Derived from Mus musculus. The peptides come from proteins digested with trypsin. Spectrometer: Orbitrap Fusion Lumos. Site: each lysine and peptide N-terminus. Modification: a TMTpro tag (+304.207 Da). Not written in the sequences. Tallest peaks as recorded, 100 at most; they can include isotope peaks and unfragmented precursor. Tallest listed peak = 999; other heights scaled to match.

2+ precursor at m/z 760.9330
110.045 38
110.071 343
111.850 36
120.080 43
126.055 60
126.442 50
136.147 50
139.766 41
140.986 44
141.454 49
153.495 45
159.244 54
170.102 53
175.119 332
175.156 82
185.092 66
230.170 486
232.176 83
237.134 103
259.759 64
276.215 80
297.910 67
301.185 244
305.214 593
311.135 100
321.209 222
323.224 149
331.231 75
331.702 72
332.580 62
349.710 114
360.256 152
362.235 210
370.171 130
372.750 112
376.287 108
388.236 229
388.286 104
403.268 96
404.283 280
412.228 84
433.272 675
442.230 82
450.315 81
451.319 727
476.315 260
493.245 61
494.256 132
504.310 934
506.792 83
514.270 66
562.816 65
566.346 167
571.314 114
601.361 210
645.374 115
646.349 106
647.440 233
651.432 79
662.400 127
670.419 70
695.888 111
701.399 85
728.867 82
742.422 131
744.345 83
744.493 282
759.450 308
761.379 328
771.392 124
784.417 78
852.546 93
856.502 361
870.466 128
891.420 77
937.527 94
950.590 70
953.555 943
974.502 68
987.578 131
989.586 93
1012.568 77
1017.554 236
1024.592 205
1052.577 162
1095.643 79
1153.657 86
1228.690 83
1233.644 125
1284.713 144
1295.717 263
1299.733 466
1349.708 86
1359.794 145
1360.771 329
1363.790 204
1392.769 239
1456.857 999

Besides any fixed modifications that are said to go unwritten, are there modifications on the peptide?
Yes, modified as follows: oxidation on M10.

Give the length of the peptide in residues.
It contains 12 residues.

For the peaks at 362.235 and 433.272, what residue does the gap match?
Gap of 71.037 observed, consistent with residue mass 71.037 for alanine (A).

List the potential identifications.
GAAPPPPPPM[Oxidation]IR
Conf.: secure, 99%

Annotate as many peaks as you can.
* 175.119 = y1 +R
* 412.228 = y7^2
* 1017.554 = y9 +PP
* 362.235 = b1 +G
* 433.272 = b2 +A
* 504.310 = b3 +A
* 601.361 = b4 +P
* 662.400 = y6-64
* 759.450 = y7-64
* 856.502 = y8-64
* 953.555 = y9-64
* 1024.592 = y10-64
* 476.315 = a3
* 305.214 = intact tag

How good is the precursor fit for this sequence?
Theoretical m/z = 760.9326, thus error = +0.6 ppm.